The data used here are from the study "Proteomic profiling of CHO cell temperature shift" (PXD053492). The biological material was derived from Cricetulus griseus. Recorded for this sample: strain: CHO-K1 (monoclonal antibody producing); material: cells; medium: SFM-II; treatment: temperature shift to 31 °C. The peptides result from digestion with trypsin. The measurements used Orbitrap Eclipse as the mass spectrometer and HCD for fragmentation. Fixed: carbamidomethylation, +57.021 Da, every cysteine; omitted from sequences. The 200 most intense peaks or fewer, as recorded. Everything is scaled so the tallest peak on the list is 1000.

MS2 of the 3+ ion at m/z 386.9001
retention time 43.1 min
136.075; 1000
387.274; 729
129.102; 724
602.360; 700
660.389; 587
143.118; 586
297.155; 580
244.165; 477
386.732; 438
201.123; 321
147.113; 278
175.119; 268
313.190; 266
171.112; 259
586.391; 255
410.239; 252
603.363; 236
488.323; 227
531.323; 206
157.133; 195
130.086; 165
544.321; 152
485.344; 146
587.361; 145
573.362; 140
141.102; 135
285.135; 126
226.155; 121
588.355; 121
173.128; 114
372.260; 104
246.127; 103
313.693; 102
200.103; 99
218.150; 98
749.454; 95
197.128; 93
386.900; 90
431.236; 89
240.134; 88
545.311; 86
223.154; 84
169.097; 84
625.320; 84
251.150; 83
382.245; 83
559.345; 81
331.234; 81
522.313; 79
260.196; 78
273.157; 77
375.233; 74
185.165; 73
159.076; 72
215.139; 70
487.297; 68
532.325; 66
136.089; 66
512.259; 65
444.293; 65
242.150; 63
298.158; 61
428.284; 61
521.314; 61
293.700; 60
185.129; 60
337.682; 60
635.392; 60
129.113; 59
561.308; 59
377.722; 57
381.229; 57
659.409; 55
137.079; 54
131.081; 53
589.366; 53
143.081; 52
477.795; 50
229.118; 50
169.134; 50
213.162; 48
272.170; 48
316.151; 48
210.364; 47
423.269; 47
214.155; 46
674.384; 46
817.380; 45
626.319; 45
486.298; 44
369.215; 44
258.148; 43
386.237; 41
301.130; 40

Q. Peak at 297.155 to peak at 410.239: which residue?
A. A difference of 113.084 is observed; it matches leucine or isoleucine (L/I), residue mass 113.084.

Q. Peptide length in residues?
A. Residue count: 10.

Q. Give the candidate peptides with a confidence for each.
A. PAQLYTLKPK
Confidence: 0.99

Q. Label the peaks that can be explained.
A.
m/z 129.102: y1-H2O
m/z 130.086: y1-NH3
m/z 136.075: Y immonium
m/z 137.079: Y immonium 13C
m/z 141.102: a2
m/z 147.113: y1
m/z 169.097: b2
m/z 226.155: y2-H2O
m/z 244.165: y2
m/z 293.700: y5(2+)
m/z 297.155: b3
m/z 298.158: b3 13C
m/z 372.260: y3
m/z 375.233: y6(2+)
m/z 381.229: prec-NH3(3+)
m/z 382.245: a4
m/z 386.900: prec(3+)
m/z 410.239: b4
m/z 485.344: y4
m/z 522.313: y9-H2O(2+)
m/z 531.323: y9(2+)
m/z 586.391: y5
m/z 749.454: y6

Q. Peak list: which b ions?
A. b2, b3 and b4.

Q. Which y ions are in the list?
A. y1, y2, y3, y4, y5, y6 and y9.

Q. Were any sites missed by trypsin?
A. Count: 0.